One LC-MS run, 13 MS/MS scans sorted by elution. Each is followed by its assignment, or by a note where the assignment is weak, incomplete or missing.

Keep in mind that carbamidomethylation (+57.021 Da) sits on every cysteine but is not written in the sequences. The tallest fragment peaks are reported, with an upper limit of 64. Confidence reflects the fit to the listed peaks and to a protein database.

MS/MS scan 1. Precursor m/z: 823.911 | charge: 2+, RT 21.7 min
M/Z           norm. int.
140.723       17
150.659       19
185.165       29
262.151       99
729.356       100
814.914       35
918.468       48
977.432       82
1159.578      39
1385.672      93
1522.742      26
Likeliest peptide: VIAYEGREPGSPESR (60%); or another sequence or form (40%)
Fragment ions: 185.17: a2; 262.15: y2; 729.36: y7; 814.91: precursor-H2O 2+; 918.47: b8; 1159.58: b11; 1385.67: b13

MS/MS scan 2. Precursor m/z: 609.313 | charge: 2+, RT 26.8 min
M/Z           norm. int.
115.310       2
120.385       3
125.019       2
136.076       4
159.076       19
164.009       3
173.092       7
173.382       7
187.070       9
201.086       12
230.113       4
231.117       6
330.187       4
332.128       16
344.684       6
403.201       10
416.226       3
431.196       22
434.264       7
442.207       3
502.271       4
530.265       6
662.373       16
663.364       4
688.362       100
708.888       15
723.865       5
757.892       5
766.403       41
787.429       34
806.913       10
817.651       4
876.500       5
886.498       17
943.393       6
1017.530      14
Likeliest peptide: AEMVVPTSEVR (90%)
Matched intensity: 59%
Fragment ions: 173.09: a2; 201.09: b2; 231.12: int MV; 330.19: int MVV; 332.13: b3; 344.68: y6 2+; 403.20: a4; 431.20: b4; 502.27: a5; 530.27: b5; 688.36: y6; 787.43: y7; 886.50: y8; 1017.53: y9

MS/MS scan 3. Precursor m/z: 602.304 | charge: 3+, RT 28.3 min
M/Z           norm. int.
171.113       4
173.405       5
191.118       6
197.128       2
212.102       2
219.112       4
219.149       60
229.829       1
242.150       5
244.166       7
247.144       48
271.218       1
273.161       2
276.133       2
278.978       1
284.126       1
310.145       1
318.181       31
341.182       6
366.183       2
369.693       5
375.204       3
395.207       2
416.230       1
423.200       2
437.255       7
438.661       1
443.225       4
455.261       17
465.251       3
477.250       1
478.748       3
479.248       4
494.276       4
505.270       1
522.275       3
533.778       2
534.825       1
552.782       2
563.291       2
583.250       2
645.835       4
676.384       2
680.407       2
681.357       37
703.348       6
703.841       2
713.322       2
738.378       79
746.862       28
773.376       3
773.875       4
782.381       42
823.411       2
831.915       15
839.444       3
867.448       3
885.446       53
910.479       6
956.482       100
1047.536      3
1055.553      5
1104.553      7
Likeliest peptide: AAVASDSVGHAYLFSGPR (99%)
Matched intensity: 20%
Fragment ions: 242.15: b3; 416.23: y4; 552.78: y10 2+; 563.29: y5; 645.84: y12 2+; 676.38: y6; 703.35: y13 2+; 746.86: y14 2+; 773.38: y15-H2O 2+; 773.88: y15-NH3 2+; 782.38: y15 2+; 823.41: y16-NH3 2+; 831.92: y16 2+; 839.44: y7; 910.48: y8; 1047.54: y9; 1104.55: y10

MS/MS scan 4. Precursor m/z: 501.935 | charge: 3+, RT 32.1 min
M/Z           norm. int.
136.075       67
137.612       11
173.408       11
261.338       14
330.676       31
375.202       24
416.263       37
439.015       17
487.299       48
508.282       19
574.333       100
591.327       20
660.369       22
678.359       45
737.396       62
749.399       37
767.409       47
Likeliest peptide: HSVLATSAYSAALGR (90%)
Matched intensity: 79%
Fragment ions: 136.08: immonium Y; 375.20: b8-H2O 2+; 416.26: y4; 487.30: y5; 574.33: y6; 591.33: b6-H2O; 678.36: b7-H2O; 737.40: y7; 749.40: b8-H2O; 767.41: b8

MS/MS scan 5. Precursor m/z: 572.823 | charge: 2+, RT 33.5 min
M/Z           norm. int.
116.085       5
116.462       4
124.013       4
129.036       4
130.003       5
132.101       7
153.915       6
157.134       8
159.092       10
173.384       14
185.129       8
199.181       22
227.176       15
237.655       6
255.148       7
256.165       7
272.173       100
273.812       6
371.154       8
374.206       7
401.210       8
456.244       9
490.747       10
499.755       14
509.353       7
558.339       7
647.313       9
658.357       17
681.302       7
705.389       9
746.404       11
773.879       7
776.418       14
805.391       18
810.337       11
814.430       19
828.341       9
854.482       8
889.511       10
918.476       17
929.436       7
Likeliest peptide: IIIM[Oxidation]AVTDPR (99%)
Matched intensity: 44%
Fragment ions: 199.18: a2; 227.18: b2; 255.15: y2-NH3; 272.17: y2; 558.34: b5; 658.36: y6; 805.39: y7; 854.48: y8-CH4SO; 918.48: y8

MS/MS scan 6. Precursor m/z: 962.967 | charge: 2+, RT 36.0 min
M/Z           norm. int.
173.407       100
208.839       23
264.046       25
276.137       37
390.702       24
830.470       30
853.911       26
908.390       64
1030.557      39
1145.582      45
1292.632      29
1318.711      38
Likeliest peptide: AFGLEDFDAELSTRPEK (90%)
Matched intensity: 43%
Fragment ions: 276.14: b3; 830.47: y7; 853.91: y15 2+; 1030.56: y9; 1145.58: y10; 1292.63: y11

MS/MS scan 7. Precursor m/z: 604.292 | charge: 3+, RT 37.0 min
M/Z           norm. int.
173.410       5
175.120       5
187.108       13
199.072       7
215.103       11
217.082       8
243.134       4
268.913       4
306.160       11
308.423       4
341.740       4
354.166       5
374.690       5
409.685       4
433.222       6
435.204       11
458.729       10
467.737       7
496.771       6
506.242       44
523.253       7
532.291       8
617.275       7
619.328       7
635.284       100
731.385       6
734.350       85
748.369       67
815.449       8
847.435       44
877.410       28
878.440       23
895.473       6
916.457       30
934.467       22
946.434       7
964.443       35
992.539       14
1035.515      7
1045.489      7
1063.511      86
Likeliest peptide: RFEVSDLSEIEAEMR (99%)
Matched intensity: 86%
Fragment ions: 175.12: y1; 187.11: int VS; 199.07: int SE-H2O; 217.08: int SE; 243.13: int EI; 306.16: y2; 374.69: y6 2+; 433.22: b3; 435.20: y3; 458.73: b8-H2O 2+; 467.74: b8 2+; 506.24: y4; 523.25: b9-H2O 2+; 532.29: b4; 617.28: y5-H2O; 619.33: b5; 635.28: y5; 734.35: b6; 748.37: y6; 847.44: b7; 877.41: y7; 916.46: b8-H2O; 934.47: b8; 946.43: y8-H2O; 964.44: y8; 1035.52: a9; 1063.51: b9

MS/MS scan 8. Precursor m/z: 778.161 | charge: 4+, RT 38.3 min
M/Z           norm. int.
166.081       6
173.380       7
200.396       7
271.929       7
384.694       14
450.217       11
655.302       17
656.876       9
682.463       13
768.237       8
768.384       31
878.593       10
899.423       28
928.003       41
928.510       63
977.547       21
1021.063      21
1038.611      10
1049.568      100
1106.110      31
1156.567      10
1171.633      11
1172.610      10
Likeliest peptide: GHGGFQALMLGSVSDQLVHHCPVPVVIVR (90%)
Matched intensity: 91%
Fragment ions: 384.69: b8 2+; 450.22: b9 2+; 655.30: b7; 656.88: y11 2+; 682.46: y6; 768.38: b8; 878.59: y8; 899.42: b9; 928.00: y16 2+; 928.51: y16 2+ isotope; 977.55: y17 2+; 1021.06: y18 2+; 1038.61: y9; 1049.57: y19 2+; 1106.11: y20 2+; 1156.57: b12; 1171.63: y21 2+

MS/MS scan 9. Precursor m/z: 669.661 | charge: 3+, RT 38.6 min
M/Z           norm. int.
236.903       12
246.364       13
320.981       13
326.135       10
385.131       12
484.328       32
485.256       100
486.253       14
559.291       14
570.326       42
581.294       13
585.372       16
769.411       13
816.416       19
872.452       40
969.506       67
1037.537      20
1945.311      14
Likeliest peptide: ELLNEYEFPGDDTPIVR (90%)
Matched intensity: 58%
Fragment ions: 484.33: y4; 485.26: y9 2+; 581.29: b5-H2O; 585.37: y5; 872.45: y8; 969.51: y9

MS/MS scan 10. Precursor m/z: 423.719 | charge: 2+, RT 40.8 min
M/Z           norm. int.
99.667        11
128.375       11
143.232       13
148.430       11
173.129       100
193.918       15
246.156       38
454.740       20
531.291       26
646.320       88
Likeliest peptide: TVDVADAR (90%)
Matched intensity: 75%
Fragment ions: 173.13: a2; 246.16: y2; 531.29: y5; 646.32: y6

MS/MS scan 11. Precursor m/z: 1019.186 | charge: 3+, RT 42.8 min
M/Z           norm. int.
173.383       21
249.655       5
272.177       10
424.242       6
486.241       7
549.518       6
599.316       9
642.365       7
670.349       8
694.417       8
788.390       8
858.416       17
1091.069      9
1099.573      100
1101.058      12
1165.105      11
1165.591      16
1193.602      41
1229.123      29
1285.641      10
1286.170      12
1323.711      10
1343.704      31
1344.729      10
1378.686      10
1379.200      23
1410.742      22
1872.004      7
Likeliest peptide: WLADLAGMPASAGGTFVSGGSLANLSGLHAAR (90%)
Matched intensity: 65%
Fragment ions: 272.18: a2; 486.24: b4; 599.32: b5; 670.35: b6; 858.42: b8; 1091.07: y24-NH3 2+; 1099.57: y24 2+; 1165.11: y25 2+; 1193.60: y26 2+; 1229.12: y27 2+; 1285.64: y28 2+; 1323.71: y14; 1378.69: y30 2+; 1410.74: y15; 1872.00: y20

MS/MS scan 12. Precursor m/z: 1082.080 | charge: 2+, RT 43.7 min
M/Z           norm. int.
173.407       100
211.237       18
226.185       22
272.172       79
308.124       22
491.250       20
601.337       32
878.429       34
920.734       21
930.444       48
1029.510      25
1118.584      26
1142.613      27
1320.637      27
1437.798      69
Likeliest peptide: LLANADQPVVLVGNVSWDPR (90%)
Matched intensity: 43%
Fragment ions: 272.17: y2; 930.44: y8; 1029.51: y9; 1142.61: y10; 1437.80: y13

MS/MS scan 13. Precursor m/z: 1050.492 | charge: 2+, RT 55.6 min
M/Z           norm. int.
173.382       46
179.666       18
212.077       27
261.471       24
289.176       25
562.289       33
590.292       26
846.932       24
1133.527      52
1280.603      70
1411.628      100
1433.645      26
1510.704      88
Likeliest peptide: FAEEIVMFTTEEFGFFR (90%)
Matched intensity: 66%
Fragment ions: 562.29: a5; 590.29: b5; 1133.53: y9; 1280.60: y10; 1411.63: y11; 1510.70: y12

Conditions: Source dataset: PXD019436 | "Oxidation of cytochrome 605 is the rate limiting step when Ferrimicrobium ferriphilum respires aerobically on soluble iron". The material is from Ferrimicrobium acidiphilum DSM 19497. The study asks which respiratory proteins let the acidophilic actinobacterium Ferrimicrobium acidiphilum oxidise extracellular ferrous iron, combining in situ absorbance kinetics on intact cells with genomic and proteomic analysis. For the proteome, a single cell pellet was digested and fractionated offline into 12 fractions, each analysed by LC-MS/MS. Recorded for this sample: strain: DSM 19497; material: cells. For digestion, trypsin was used. Spectra were recorded on Orbitrap Fusion using HCD fragmentation.